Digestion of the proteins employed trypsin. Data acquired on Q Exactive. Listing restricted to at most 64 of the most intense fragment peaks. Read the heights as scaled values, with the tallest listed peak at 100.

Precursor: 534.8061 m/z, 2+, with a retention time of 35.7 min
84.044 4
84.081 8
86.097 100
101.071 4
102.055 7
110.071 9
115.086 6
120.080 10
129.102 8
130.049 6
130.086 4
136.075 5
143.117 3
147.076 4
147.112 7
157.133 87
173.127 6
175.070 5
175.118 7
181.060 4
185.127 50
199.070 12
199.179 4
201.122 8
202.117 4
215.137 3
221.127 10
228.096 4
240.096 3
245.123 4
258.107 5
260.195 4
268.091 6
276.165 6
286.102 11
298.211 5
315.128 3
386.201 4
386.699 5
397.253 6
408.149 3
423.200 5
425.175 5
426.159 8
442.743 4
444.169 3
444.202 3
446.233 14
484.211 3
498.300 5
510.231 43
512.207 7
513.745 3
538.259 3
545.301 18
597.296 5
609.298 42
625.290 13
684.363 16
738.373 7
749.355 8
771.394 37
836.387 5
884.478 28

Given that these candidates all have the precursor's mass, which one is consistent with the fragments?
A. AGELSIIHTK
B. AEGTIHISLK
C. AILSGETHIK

C, which is AILSGETHIK. Number of matched b and y ions: 3 for A, 4 for B and 11 for C.

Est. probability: 99%
Fragment ions: 147.112 y1+, 260.195 y2+, 397.253 y3+, 498.300 y4+, 684.363 y6+, 771.394 y7+, 386.201 y7++, 884.478 y8+, 442.743 y8++, 185.127 b2+, 298.211 b3+, 129.102 y1-H2O+, 130.086 y1-NH3+, 157.133 a2+, 173.127 internal LS-CO, 201.122 internal LS, 425.175 internal GETH, 84.044 imm(E-H2O), 84.081 imm(K-NH3), 86.097 imm(L/I), 102.055 imm(E), 110.071 imm(H)